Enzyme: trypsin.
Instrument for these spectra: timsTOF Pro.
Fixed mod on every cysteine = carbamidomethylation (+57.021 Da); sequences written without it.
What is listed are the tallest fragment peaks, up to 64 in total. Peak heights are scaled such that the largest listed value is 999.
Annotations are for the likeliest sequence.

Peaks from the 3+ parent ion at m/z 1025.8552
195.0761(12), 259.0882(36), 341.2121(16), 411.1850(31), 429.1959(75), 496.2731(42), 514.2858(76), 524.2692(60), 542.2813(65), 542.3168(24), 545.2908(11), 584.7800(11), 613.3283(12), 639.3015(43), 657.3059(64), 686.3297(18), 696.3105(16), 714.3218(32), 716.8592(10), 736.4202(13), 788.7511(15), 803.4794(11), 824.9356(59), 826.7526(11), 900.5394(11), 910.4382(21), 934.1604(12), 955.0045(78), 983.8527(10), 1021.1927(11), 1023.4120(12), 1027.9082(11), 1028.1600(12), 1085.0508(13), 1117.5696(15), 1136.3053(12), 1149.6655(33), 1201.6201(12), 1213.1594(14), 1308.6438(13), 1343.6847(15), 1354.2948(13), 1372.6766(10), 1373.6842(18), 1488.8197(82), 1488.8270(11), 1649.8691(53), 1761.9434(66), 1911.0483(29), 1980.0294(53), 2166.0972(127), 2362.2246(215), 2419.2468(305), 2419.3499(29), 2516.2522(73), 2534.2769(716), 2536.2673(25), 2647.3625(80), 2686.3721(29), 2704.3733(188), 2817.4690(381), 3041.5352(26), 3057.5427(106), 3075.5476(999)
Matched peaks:
mz,ion
1149.6655,y10
1488.8270,y13 +PNQ
824.9356,y14²⁺ +C
1761.9434,y15 +L
955.0045,y16²⁺ +F
1980.0294,y17 +A
2166.0972,y19 +DA
2362.2246,y21 +PV
2419.2468,y22 +G
2534.2769,y23 +D
2647.3625,y24 +I
2704.3733,y25 +G
2817.4690,y26 +L
259.0882,b2 +EE
429.1959,b4 +LG
542.2813,b5 +I
657.3059,b6 +D
714.3218,b7 +G
910.4382,b9 +PV
1308.6438,b24²⁺
1372.6766,b25²⁺ +Q
1201.6201,y22-NH3²⁺
2516.2522,y23-H2O
2686.3721,y25-H2O
1343.6847,y25-H2O²⁺
411.1850,b4-H2O
524.2692,b5-H2O
639.3015,b6-H2O
696.3105,b7-H2O
514.2858,a5
686.3297,a7
3075.5476,p
Suggested sequence: EELGIDGPVDAAFLCPNQHIVNIIQGQK (0.99)
Explained intensity: 85% | Bond coverage: 15 of 27 | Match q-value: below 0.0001 | Protein match: Hemopexin (hpxb, A0A6P6JKY0) | Protein positions: 348-375 | Precursor neutral mass: 3074.544 Da | Stretches of unproven order: P8-V9, D10-A11, P16-Q18, H19-I24, G26-K28